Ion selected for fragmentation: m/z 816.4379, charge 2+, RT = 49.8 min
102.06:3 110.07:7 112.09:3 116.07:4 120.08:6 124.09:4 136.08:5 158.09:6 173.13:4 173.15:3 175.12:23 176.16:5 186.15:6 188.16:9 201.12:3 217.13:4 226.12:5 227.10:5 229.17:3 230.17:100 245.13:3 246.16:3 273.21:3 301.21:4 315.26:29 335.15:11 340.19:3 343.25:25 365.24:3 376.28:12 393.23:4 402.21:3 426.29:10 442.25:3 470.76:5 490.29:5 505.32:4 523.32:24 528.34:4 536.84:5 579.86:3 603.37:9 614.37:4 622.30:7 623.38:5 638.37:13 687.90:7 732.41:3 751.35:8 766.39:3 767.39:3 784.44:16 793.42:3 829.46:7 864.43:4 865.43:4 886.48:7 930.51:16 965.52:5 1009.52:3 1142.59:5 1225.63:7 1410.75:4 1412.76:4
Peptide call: [+229.1629]-IM[+15.9949]PDTPEIMLAR
Reliability: 98%
Modifications: a TMT 6/10/11-plex tag on the N-terminus and oxidation on M2; Elemental formula: C68[13C]4H123N16[15N]O21S2; Precursor mass error: -0.8 ppm; Bond coverage: 9 of 11; Source protein: Nebulin (Neb, A0A571BF58); Organism: Mus musculus; Measured neutral mass: 1630.861 Da; Residues whose order the peaks leave open: P3-D4, M9-L10
What each peak is:
102.06	E immonium
112.09	R-NH3 immonium
158.09	y1-NH3
175.12	y1
230.17	cleaved tag
246.16	y2
315.26	a1
340.19	internal PEI
343.25	b1
426.29	b2-CH4SO
490.29	b2
603.37	y5
638.37	b4-CH4SO
732.41	y6
784.44	precursor-CH4SO^2
829.46	y7
930.51	y8
965.52	b7-CH4SO
1142.59	b8
1225.63	y11-CH4SO

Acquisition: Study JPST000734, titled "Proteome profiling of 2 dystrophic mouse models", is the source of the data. The sample was prepared from Mus musculus. The sample: strain: C57BL/6 background; material: tibialis anterior muscle; health: mixed: healthy and Duchenne muscular dystrophy models; multiplexed genotypes: wild type, mdx, mdx52 (3 mice each); fraction: IEF fraction 37. Cleavage enzyme: trypsin. For these measurements the instrument was Q Exactive and fragmentation was done by HCD.